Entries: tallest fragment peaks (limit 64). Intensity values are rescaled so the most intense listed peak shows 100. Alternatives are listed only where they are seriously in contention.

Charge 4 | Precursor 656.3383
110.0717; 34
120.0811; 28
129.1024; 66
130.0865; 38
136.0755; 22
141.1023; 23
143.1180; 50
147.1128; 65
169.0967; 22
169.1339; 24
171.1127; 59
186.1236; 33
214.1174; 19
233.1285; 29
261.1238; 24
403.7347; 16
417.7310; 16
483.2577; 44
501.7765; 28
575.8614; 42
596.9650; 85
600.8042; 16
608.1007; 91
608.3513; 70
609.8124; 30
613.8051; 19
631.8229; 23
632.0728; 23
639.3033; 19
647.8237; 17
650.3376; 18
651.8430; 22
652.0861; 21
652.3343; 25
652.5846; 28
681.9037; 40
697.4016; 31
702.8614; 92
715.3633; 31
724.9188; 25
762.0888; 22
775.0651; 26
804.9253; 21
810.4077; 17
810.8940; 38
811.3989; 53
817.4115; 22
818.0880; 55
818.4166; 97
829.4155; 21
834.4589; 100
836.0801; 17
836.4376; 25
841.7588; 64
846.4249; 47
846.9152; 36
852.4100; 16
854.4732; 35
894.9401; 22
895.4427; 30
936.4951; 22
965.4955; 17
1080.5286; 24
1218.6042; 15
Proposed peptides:
#1 VAEQLRHPASEPNLDLERYQEK - 0.98
Modifications: none
Calculated mass: 2621.3198 Da
Precursor error: +1.6 ppm
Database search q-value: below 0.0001
Protein: Microtubule-actin cross-linking factor 1, isoforms 1/2/3/4 (Macf1, Q9QXZ0)
Organism: Mus musculus
Precursor neutral mass: 2621.324 Da
Fragment matches:
110.0717; 34 "imm(H)"
120.0811; 28 "none"
129.1024; 66 "y1-H2O"
130.0865; 38 "y1-NH3"
136.0755; 22 "imm(Y)"
141.1023; 23 "int(PA-CO)"
143.1180; 50 "a2"
147.1128; 65 "y1"
169.0967; 22 "int(PA)"
169.1339; 24 "none"
171.1127; 59 "b2"
186.1236; 33 "none"
214.1174; 19 "none"
233.1285; 29 "none"
261.1238; 24 "none"
403.7347; 16 "none"
417.7310; 16 "b7 2+"
483.2577; 44 "y7 2+"
501.7765; 28 "b9 2+"
575.8614; 42 "none"
596.9650; 85 "y15 3+"
600.8042; 16 "b11-H2O 2+"
608.1007; 91 "none"
608.3513; 70 "none"
609.8124; 30 "b11 2+"
613.8051; 19 "none"
631.8229; 23 "none"
632.0728; 23 "none"
639.3033; 19 "none"
647.8237; 17 "none"
650.3376; 18 "none"
651.8430; 22 "parent-H2O 4+"
652.0861; 21 "parent-NH3 4+"
652.3343; 25 "parent-NH3 4+ isotope"
652.5846; 28 "parent-NH3 4+ 2nd isotope"
681.9037; 40 "none"
697.4016; 31 "b6"
702.8614; 92 "y11 2+"
715.3633; 31 "b13 2+"
724.9188; 25 "none"
762.0888; 22 "none"
775.0651; 26 "y19 3+"
804.9253; 21 "none"
810.4077; 17 "none"
810.8940; 38 "y13 2+"
811.3989; 53 "y13 2+ isotope"
817.4115; 22 "none"
818.0880; 55 "y20 3+"
818.4166; 97 "y20 3+ isotope"
829.4155; 21 "b15 2+"
834.4589; 100 "b7"
836.0801; 17 "none"
836.4376; 25 "none"
841.7588; 64 "y21 3+"
846.4249; 47 "y14 2+"
846.9152; 36 "none"
852.4100; 16 "y6"
854.4732; 35 "none"
894.9401; 22 "y15 2+"
895.4427; 30 "y15 2+ isotope"
936.4951; 22 "none"
965.4955; 17 "y7"
1080.5286; 24 "y8"
1218.6042; 15 "b11"

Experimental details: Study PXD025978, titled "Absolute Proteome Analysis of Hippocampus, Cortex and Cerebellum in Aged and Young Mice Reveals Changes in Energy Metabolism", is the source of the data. Biological source: Mus musculus. Cleaved with trypsin. Fragmentation: HCD; instrument: Q Exactive HF.